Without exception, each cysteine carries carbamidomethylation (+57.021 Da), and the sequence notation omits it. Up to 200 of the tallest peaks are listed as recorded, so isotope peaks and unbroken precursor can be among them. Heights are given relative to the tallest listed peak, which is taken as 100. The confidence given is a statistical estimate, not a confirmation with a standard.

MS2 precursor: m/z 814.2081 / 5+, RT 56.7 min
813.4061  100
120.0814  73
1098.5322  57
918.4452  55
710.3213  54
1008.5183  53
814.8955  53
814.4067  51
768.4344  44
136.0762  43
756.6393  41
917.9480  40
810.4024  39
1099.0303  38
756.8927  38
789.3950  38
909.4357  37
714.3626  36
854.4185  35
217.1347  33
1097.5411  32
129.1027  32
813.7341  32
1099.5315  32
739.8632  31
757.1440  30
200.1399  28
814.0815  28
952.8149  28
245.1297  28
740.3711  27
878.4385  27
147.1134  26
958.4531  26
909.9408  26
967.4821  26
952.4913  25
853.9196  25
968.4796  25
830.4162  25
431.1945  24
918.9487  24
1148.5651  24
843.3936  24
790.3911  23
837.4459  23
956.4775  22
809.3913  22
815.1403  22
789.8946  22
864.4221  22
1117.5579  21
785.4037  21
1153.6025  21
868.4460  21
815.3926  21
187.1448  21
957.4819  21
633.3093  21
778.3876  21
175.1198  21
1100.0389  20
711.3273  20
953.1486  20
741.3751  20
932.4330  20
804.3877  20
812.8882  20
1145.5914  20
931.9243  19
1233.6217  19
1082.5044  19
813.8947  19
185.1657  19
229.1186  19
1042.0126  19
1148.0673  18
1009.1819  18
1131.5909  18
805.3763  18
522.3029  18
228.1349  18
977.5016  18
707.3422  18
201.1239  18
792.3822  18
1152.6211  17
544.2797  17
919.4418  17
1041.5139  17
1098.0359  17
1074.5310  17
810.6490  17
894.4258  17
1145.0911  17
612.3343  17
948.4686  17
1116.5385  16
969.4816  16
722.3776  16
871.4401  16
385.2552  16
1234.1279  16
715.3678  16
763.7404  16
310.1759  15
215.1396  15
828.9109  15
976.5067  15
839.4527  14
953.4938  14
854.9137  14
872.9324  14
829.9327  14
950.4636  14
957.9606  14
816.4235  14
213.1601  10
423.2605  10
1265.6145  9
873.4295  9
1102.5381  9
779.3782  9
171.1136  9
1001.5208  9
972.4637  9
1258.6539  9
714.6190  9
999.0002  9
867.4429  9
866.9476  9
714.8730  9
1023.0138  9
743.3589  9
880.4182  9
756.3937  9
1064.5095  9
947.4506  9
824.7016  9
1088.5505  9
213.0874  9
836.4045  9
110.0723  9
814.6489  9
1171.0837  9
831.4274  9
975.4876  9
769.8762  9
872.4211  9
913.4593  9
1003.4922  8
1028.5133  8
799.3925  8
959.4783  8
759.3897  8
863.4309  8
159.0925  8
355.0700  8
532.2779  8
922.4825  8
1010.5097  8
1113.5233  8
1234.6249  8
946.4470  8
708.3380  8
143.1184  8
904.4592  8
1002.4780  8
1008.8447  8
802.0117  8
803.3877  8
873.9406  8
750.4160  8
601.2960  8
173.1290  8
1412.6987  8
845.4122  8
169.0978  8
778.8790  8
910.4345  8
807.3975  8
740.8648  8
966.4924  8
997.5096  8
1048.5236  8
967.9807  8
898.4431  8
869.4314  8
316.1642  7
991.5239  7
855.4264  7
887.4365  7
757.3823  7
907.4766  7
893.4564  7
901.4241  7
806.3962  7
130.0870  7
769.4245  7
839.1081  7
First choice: WKGENVATTEVADTVGLVDFVQEVNVYGVHVPDHEGR as its M+1 isotope
Match confidence: strong
Elemental formula: C180H273N49O59; Share of listed intensity explained: 31%; Organism: Homo sapiens; Neutral mass: 4066.004 Da (M+1 peak); Order taken from the database: W1-V6, T8-E10, V11-L17, D19-F20, N25-V26, G28-V29, P32-G36
Labelled peaks:
mz,ion
110.07,imm. H
120.08,imm. F
136.08,imm. Y
159.09,imm. W
175.12,y1
633.31,y11^2
710.32,y6
711.33,y6 M+1
714.36,b6
715.37,b6 M+1
739.86,y13^2
740.37,y13^2 M+1
743.36,b14-17^2
785.40,b7
789.40,y14^2
789.89,y14^2 M+1
790.39,y14^2 M+2
792.38,b15-18^2
809.39,y7
810.40,parent-18^5
845.41,y15-17^2
853.92,y15^2
854.42,y15^2 M+1
854.91,y15^2 M+2
868.45,b8-18
869.43,b8-17
909.44,y16-17^2
909.94,y16-17^2 M+1
910.43,y16-17^2 M+2
917.95,y16^2
918.45,y16^2 M+1
918.95,y16^2 M+2
946.45,y8
947.45,y8 M+1
967.48,y17^2
967.98,y17^2 M+1
1098.53,y19^2
1099.03,y19^2 M+1
1099.53,y19^2 M+2
1100.04,y19^2 M+3
1102.54,y10
1116.54,b10
1148.07,y20^2
1148.57,y20^2 M+1
1265.61,y11

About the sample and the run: Organism(s): Homo sapiens. The digest was prepared with trypsin. The method of fragmentation was HCD.